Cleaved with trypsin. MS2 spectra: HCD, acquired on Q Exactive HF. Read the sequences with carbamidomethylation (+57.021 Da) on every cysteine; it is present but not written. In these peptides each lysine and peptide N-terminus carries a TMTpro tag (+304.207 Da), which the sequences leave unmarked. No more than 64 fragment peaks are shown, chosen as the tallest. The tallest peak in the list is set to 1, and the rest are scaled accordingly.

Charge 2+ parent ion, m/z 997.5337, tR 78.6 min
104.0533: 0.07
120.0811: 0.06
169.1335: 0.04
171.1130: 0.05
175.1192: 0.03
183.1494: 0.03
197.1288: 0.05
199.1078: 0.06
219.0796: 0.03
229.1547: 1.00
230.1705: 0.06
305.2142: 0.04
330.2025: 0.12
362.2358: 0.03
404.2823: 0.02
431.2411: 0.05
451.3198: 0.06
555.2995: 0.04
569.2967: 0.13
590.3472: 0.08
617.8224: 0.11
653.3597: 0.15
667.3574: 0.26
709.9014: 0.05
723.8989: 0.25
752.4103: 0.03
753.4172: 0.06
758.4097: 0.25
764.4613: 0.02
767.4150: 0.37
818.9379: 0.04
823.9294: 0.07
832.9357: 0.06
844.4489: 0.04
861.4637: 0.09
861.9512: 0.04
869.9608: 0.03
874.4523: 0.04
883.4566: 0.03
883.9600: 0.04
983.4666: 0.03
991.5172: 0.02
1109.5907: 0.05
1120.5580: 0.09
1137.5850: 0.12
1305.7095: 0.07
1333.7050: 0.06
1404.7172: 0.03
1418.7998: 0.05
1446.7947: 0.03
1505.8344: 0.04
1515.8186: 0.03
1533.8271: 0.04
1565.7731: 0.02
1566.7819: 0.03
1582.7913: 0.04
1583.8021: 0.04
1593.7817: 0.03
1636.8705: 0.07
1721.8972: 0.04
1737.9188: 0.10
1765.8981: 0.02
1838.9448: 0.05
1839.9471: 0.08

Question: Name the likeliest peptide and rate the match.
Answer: GIDRDFEPVLSMTPL, 99%

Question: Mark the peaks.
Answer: 104.0533: imm M, 120.0811: imm F, 169.1335: internal-PV-CO, 171.1130: internal-TP-CO, 197.1288: internal-PV, 199.1078: internal-TP, 219.0796: internal-SM, 229.1547: y2, 305.2142: intact tag, 330.2025: y3, 362.2358: b1, 569.2967: b7^2+, 590.3472: b3, 617.8224: b8^2+, 667.3574: b9^2+, 723.8989: b10^2+, 758.4097: b11-H2O^2+, 767.4150: b11^2+, 823.9294: b12-H2O^2+, 832.9357: b12^2+, 844.4489: b5-NH3, 874.4523: b13-H2O^2+, 883.4566: b13^2+, 883.9600: b13^2+ isotope, 991.5172: b6-NH3, 1109.5907: a7, 1120.5580: b7-NH3, 1137.5850: b7, 1305.7095: a9, 1333.7050: b9, 1404.7172: y12, 1418.7998: a10, 1446.7947: b10, 1505.8344: a11, 1515.8186: b11-H2O, 1533.8271: b11, 1737.9188: a13, 1765.8981: b13

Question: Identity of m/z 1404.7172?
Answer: What appears at m/z 1404.7172 is y12, namely the last 12 residues (RDFEPVLSMTPL), charge 1+.

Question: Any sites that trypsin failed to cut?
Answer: Missed sites: 1, after R4.

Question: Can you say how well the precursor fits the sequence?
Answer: Theoretical m/z = 997.5330, thus error = +0.7 ppm.

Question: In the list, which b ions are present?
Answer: b1, b3, b7, b8, b9, b10, b11, b12 and b13.